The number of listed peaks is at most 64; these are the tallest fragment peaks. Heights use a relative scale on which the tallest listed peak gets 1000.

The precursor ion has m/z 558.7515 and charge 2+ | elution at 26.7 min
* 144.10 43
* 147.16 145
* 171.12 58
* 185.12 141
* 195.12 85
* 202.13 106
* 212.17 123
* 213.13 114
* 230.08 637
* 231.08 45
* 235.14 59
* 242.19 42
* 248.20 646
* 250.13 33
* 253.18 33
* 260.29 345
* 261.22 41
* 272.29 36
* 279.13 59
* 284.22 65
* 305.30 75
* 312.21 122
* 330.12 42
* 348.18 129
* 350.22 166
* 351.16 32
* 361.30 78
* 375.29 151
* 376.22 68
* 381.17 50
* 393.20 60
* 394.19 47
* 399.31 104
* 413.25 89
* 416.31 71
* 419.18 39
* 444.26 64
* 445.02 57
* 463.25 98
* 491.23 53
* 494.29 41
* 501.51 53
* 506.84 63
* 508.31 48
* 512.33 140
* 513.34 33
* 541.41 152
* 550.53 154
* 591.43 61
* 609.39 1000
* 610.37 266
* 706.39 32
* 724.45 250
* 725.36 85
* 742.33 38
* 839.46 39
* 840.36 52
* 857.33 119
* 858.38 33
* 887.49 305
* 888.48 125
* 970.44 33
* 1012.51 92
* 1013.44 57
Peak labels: 147.16 is y1 +K | 260.29 is y2 +L | 375.29 is y3 +D | 512.33 is y4 +H | 609.39 is y5 +P | 305.30 is y5^2 | 724.45 is y6 +D | 887.49 is y7 +Y | 444.26 is y7^2 | 230.08 is b2 +DN | 393.20 is b3 +Y | 508.31 is b4 +D | 742.33 is b6 +PH | 857.33 is b7 +D | 970.44 is b8 +L | 242.19 is y2-18 | 494.29 is y4-18 | 591.43 is y5-18 | 706.39 is y6-18 | 212.17 is b2-18 | 491.23 is b4-17 | 839.46 is b7-18 | 840.36 is b7-17 | 202.13 is a2 | 513.34 is y4 isotope | 610.37 is y5 isotope | 725.36 is y6 isotope | 858.38 is b7 isotope | 888.48 is y7 isotope
Proposed peptides:
1. DNYDPHDLK (confidence 99%)
Chemical formula: C48H69N13O18 | Calculated mass: 1115.4884 Da | Precursor mass error: +0.1 ppm | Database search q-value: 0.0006 | Neutral mass: 1115.488 Da

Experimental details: Sample conditions: material: plasma extracellular vesicles. Protease used: trypsin. Instrument: Orbitrap Fusion Lumos (fragmentation by HCD). Fragment m/z values are accurate only to about 0.5.